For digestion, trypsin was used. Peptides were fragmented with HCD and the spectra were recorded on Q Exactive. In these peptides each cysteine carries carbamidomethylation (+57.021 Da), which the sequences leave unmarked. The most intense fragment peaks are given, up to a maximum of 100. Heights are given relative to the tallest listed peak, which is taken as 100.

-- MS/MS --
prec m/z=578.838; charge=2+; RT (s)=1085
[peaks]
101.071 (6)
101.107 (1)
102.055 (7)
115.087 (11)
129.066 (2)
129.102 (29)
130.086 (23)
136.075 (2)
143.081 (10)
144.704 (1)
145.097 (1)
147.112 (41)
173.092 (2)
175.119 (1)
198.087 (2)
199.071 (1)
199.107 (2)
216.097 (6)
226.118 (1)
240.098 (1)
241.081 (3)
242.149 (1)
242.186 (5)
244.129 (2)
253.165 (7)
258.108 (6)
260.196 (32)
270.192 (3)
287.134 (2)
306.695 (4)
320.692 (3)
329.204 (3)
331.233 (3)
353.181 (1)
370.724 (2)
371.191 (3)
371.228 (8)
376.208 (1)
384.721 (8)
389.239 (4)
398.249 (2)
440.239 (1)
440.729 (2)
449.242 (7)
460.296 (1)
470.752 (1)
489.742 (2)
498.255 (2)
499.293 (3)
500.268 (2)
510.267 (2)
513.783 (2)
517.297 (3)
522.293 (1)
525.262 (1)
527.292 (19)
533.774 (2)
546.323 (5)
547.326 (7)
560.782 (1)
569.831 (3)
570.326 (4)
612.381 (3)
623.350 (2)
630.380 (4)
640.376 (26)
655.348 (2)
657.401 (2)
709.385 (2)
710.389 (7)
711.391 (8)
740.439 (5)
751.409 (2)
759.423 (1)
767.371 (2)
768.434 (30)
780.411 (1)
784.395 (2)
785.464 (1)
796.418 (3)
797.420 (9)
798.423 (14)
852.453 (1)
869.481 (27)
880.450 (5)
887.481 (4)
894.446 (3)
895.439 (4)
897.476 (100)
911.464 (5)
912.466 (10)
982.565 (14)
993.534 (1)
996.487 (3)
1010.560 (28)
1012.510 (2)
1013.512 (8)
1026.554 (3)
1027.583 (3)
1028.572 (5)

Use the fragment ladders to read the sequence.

Precursor: m/z 578.838; charge: 2+; neutral mass: 1155.661 Da.

y series, C-terminal end first, starting from the mass of water plus a proton (19.018):
y1 147.112: +128.094 = K
y2 260.196: +113.084 = L/I
y3 389.239: +129.043 = E
y4 517.297: +128.058 = Q
y5 630.380: +113.083 = L/I
y6 759.423: +129.043 = E
y7 887.481: +128.058 = Q
From the final y ion to the whole peptide (MH+): 269.19 = possibly L/I + R (order not shown)

b ladder, read from the N-terminal end, beginning with a proton (1.007):
b2 270.192: +269.185 = possibly L/I + R (order not shown)
b3 398.249: +128.057 = Q
b4 527.292: +129.043 = E
b5 640.376: +113.084 = L/I
b6 768.434: +128.058 = Q
b7 897.476: +129.042 = E
b8 1010.560: +113.084 = L/I
(MH+ - H2O) less the final b ion: 128.10 = K

Together the steps give {269.185}QELQELK, with each open stretch written as its mass. L stands for leucine or isoleucine, which have the same mass.

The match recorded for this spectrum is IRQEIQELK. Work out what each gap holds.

IR weighs 269.185, for the gap of 269.185.
Total: 1155.661 Da calculated, 1155.661 Da from the precursor.

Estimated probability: 99%
Labelled peaks: 147.112 -> y1, 260.196 -> y2, 389.239 -> y3, 517.297 -> y4, 630.380 -> y5, 759.423 -> y6, 887.481 -> y7, 522.293 -> y8 2+, 270.192 -> b2, 398.249 -> b3, 527.292 -> b4, 640.376 -> b5, 320.692 -> b5 2+, 768.434 -> b6, 384.721 -> b6 2+, 897.476 -> b7, 449.242 -> b7 2+, 1010.560 -> b8, 129.102 -> y1-H2O, 130.086 -> y1-NH3, 242.186 -> y2-H2O, 371.228 -> y3-H2O, 500.268 -> y4-NH3, 1026.554 -> y8-NH3, 513.783 -> y8-NH3 2+, 253.165 -> b2-NH3, 510.267 -> b4-NH3, 623.350 -> b5-NH3, 751.409 -> b6-NH3, 376.208 -> b6-NH3 2+, 880.450 -> b7-NH3, 440.239 -> b7-H2O 2+, 440.729 -> b7-NH3 2+, 993.534 -> b8-NH3, 612.381 -> a5, 740.439 -> a6, 869.481 -> a7, 982.565 -> a8, 569.831 -> p-H2O 2+, 570.326 -> p-NH3 2+, 240.098 -> internal QE-H2O, 242.149 -> internal IQ, 258.108 -> internal QE, 353.181 -> internal QEI-H2O, 371.191 -> internal QEI, 101.071 -> imm(Q), 101.107 -> imm(K), 102.055 -> imm(E)
Another precursor seems to contribute: AATNSYSQALK [z=2] - 143.081 -> b2, 244.129 -> b3, 331.233 -> y3, 546.323 -> y5, 709.385 -> y6, 796.418 -> y7